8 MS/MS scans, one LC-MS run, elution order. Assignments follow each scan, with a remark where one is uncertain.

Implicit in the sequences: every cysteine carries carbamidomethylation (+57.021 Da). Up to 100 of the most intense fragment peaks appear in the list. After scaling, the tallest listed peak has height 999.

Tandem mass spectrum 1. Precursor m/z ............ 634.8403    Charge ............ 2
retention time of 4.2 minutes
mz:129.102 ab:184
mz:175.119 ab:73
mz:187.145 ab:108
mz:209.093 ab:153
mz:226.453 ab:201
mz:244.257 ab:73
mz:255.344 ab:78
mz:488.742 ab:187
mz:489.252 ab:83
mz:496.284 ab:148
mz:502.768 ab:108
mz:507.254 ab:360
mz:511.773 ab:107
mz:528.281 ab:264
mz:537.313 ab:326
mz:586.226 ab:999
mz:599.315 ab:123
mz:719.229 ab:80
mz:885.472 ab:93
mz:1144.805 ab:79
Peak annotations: -
Top hit: no reliable match
Precursor neutral mass: 1267.666 Da

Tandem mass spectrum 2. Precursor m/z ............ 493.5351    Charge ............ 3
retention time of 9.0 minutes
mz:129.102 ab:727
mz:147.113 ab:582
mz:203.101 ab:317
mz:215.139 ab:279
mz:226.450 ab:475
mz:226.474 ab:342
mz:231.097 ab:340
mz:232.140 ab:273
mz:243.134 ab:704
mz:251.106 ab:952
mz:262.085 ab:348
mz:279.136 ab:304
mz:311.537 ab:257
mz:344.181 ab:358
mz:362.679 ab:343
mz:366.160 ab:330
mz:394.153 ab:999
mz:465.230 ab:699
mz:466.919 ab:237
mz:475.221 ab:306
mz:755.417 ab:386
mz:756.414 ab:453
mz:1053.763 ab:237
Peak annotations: -
Top hit: unidentified
Precursor neutral mass: 1477.583 Da

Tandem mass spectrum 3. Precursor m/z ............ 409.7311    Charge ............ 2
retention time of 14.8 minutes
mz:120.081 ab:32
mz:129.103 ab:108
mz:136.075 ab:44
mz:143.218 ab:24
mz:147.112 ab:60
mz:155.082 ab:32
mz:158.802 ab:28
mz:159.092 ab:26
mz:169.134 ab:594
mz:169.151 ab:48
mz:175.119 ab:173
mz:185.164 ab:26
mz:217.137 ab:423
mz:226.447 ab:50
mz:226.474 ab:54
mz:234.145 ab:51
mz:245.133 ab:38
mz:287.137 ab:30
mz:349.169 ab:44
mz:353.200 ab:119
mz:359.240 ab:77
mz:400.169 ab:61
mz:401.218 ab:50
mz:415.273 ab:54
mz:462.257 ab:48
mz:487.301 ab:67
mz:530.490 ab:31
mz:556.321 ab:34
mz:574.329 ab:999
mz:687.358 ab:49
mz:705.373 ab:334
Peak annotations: 175.119 (y1) | 359.240 (y3) | 487.301 (y4) | 574.329 (y5) | 705.373 (y6) | 245.133 (b2) | 556.321 (y5-H2O) | 687.358 (y6-H2O) | 217.137 (a2) | 401.218 (p-NH3++) | 287.137 (internal-SQA)
Top hit: LMSQALR (confidence 0.85) or anything else (confidence 0.15)
Mods: none
Formula: C34H63N11O10S
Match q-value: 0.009
Precursor neutral mass: 817.448 Da

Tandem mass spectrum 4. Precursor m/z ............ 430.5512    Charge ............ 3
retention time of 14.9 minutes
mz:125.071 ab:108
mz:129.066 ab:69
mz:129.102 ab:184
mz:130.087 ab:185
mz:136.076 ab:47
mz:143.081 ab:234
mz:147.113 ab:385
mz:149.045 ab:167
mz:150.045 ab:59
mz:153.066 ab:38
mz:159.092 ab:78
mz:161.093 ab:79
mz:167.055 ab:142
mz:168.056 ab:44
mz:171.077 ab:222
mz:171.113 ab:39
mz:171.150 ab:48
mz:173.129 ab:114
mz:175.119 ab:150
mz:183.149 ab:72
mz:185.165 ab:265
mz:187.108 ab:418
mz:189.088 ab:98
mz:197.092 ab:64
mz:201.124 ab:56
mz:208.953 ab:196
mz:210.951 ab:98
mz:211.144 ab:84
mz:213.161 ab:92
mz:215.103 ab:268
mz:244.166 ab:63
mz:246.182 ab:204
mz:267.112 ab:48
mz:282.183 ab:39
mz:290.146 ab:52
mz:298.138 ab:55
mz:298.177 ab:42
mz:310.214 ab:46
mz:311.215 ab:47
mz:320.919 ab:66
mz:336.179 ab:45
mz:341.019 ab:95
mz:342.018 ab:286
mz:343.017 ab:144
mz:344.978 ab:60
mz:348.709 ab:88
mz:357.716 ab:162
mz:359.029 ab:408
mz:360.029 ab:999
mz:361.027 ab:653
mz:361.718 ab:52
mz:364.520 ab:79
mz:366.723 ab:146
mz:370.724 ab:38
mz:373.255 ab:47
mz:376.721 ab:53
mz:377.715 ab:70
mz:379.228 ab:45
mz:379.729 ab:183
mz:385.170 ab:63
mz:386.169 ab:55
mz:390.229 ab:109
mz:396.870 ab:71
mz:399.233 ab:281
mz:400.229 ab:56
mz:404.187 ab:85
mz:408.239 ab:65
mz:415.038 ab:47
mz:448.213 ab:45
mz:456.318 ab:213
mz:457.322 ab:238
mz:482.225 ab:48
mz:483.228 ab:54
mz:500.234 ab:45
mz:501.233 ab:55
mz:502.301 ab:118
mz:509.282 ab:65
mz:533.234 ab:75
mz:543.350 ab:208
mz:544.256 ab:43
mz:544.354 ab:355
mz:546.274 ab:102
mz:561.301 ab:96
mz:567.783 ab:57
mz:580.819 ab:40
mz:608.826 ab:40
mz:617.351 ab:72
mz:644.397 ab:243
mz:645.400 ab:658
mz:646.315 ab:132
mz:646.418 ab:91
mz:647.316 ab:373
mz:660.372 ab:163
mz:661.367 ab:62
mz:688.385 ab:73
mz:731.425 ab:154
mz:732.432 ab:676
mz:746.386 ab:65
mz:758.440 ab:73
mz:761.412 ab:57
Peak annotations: 175.119 (y1) | 373.255 (y3) | 502.301 (y4) | 688.385 (y5) | 546.274 (y8++) | 364.520 (y8+++) | 396.870 (y9+++) | 336.179 (y5-NH3++) | 171.113 (a2) | 159.092 (immonium W)
Top hit: TPHEHWEVVR (confidence 0.45) or anything else (confidence 0.55)
Precursor neutral mass: 1288.632 Da

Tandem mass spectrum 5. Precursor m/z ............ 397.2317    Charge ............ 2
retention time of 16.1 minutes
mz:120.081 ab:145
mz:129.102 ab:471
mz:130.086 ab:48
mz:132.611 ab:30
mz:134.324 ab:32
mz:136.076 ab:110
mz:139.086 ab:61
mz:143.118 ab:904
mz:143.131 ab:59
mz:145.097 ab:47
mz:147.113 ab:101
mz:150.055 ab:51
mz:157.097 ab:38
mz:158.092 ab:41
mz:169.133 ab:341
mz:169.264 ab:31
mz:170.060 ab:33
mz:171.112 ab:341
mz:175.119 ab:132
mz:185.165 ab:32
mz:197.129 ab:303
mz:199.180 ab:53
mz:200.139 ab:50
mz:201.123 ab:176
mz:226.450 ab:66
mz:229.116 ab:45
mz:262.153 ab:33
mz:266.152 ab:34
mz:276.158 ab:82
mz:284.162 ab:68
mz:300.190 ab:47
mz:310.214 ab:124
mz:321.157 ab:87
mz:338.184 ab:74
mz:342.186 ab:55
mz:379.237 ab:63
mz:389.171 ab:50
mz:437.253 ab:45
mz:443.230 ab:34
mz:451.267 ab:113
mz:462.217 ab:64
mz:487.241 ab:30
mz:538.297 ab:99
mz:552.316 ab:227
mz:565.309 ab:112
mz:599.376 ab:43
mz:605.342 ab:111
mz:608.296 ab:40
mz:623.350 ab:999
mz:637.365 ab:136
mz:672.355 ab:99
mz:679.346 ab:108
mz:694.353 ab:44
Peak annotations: 175.119 (y1) | 338.184 (y2) | 451.267 (y3) | 552.316 (y4) | 623.350 (y5) | 171.112 (b2) | 158.092 (y1-NH3) | 321.157 (y2-NH3) | 605.342 (y5-H2O) | 143.118 (a2) | 136.076 (immonium Y)
Top hit: AVATLYR (confidence 0.85) or anything else (confidence 0.15)
Mods: none
Formula: C36H60N10O10
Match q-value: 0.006
Precursor neutral mass: 792.449 Da

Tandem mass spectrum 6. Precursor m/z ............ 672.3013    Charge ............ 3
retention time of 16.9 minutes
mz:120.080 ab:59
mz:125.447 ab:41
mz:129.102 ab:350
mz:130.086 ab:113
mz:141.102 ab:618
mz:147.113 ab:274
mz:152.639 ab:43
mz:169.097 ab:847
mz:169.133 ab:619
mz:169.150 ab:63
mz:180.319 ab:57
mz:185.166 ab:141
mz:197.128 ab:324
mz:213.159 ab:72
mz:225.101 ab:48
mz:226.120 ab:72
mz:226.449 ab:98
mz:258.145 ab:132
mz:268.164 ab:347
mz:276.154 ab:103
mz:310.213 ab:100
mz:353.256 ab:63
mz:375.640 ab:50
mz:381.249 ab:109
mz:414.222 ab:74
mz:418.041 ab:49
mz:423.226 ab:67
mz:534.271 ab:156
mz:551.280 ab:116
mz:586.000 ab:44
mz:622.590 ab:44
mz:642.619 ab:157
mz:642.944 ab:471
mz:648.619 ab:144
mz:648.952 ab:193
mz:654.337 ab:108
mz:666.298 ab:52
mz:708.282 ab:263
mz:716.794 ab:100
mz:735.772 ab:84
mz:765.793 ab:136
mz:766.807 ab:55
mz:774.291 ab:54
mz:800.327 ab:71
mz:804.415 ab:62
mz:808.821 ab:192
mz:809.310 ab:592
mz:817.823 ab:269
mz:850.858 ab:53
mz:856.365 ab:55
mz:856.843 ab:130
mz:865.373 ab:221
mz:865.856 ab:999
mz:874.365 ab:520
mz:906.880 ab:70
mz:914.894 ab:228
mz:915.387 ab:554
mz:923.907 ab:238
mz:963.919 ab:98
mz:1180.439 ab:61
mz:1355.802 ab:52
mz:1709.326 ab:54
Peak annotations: -
Top hit: none found
Precursor neutral mass: 2013.882 Da

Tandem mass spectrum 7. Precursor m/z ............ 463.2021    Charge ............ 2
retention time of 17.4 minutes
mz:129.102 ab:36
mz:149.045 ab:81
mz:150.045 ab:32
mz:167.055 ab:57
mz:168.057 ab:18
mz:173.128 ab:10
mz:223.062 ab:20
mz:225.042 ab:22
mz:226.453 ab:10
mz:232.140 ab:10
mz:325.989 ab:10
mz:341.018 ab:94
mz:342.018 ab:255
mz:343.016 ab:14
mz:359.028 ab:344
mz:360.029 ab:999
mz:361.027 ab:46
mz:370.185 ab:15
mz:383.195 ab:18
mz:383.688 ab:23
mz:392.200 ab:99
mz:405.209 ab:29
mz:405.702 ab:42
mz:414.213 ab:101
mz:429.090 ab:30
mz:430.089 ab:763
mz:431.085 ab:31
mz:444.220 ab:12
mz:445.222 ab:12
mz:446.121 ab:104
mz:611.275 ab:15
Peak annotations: -
Top hit: no reliable match
Precursor neutral mass: 924.390 Da

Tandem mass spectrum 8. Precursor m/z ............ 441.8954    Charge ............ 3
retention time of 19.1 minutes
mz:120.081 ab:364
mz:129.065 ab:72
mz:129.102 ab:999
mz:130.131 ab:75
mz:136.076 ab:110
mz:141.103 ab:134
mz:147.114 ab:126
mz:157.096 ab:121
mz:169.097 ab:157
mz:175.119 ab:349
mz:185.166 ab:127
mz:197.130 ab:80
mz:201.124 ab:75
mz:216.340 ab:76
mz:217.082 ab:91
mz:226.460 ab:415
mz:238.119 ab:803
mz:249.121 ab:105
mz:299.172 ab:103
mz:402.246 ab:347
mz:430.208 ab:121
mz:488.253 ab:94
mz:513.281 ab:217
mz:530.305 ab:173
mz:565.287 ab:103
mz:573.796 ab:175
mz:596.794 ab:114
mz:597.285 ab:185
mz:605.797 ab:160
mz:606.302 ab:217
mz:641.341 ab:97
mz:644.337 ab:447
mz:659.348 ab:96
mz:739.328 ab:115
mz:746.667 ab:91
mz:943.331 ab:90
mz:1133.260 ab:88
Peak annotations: -
Top hit: unidentified
Precursor neutral mass: 1322.664 Da

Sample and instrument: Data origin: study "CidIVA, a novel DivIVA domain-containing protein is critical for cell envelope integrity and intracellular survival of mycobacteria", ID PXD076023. The study examines the function of DivIVA-domain proteins of Mycobacterium smegmatis, here the interaction partners of Msm5083 in lipid biogenesis. Anti-FLAG immunoprecipitates from a strain expressing 3XFLAG-tagged Msm5083 and from a control strain carrying the empty 3XFLAG vector, both grown 12 h, were compared in four biological replicates each. Experimental condition: organism: Mycobacterium smegmatis; material: cell lysate immunoprecipitate; treatment: anti-FLAG pull-down; time: 12 h growth. enzyme=trypsin. The mass spectrometer used was orbitrap, with HCD as the fragmentation method.